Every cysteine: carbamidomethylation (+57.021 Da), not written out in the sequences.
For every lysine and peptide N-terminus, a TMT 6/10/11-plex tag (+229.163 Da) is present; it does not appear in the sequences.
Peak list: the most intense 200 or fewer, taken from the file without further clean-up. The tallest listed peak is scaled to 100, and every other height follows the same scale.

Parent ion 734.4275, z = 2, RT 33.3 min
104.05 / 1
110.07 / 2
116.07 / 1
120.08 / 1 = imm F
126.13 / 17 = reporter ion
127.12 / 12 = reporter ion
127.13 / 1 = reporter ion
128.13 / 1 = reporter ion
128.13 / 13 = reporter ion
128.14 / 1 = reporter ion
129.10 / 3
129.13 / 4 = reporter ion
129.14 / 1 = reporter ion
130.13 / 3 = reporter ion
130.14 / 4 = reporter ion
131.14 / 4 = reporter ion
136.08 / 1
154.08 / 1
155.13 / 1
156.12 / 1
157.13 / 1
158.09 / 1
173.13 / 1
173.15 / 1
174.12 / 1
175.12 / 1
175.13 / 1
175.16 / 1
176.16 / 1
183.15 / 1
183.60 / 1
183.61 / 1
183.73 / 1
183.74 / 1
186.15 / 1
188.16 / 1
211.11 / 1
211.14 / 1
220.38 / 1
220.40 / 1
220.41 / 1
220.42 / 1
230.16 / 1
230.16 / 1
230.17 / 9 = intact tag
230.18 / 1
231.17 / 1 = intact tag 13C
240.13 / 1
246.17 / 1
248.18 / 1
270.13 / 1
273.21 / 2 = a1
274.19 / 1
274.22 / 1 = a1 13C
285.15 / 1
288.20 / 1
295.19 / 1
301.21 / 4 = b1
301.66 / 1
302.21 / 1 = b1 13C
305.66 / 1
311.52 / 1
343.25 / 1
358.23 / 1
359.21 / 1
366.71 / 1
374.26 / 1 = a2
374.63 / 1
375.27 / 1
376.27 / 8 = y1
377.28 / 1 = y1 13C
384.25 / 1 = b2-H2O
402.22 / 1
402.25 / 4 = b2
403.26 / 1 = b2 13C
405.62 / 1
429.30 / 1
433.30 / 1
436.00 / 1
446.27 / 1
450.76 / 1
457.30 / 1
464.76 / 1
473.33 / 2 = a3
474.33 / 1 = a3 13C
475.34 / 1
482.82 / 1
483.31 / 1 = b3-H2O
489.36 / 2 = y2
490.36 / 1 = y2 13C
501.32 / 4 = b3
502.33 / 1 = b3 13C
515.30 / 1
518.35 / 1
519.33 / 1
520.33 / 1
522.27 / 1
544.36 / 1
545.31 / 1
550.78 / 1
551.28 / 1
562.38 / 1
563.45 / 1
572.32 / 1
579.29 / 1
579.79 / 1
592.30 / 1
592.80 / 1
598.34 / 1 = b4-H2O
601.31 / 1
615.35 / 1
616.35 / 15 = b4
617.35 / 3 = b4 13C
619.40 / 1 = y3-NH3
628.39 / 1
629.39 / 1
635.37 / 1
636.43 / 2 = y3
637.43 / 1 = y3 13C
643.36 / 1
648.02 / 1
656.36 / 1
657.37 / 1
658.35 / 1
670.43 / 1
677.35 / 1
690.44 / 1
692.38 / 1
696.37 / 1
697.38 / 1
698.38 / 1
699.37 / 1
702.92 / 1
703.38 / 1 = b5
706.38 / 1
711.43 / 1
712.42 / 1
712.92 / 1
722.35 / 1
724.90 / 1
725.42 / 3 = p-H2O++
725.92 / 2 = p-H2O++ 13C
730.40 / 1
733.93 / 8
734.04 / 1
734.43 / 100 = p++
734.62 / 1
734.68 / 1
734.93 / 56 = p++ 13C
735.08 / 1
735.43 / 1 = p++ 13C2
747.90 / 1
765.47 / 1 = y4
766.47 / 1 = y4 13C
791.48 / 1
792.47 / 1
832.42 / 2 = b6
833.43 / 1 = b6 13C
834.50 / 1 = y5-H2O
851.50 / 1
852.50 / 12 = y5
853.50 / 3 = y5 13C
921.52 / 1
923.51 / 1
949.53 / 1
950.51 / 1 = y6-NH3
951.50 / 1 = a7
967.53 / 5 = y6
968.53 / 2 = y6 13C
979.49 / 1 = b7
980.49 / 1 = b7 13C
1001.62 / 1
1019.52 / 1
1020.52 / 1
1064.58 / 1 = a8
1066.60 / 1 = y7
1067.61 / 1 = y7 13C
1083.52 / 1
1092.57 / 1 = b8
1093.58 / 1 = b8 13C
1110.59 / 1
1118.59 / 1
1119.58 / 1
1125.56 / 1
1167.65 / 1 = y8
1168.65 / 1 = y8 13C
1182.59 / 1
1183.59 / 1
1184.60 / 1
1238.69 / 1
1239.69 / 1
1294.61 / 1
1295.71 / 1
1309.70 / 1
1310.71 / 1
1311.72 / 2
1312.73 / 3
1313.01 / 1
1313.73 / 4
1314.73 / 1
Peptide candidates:
1) ATVN(deam)SEFIK - 99%
Mods: deamidation on N4; Chemical formula: C61[13C]8H112N12[15N]2O20; Bonds covered: 8 of 8; From protein: 4Fe-4S dicluster domain-containing protein (DQK91_16385, A0A6P1ZD44); Protein's organism: Oceanidesulfovibrio marinus; Stretches of unproven order: none

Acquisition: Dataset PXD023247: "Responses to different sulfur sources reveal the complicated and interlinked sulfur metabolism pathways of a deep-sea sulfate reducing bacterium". Sample species: Oceanidesulfovibrio marinus. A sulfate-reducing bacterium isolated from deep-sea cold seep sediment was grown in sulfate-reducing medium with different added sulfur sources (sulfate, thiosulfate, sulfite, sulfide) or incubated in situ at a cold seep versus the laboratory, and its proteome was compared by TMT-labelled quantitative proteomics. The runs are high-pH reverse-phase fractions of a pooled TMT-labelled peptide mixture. Experimental condition: run type: fraction series; strain: CS1; material: cells. The peptides come from proteins digested with trypsin. Mass spectrometer: Q Exactive Plus. Fragmentation method: HCD.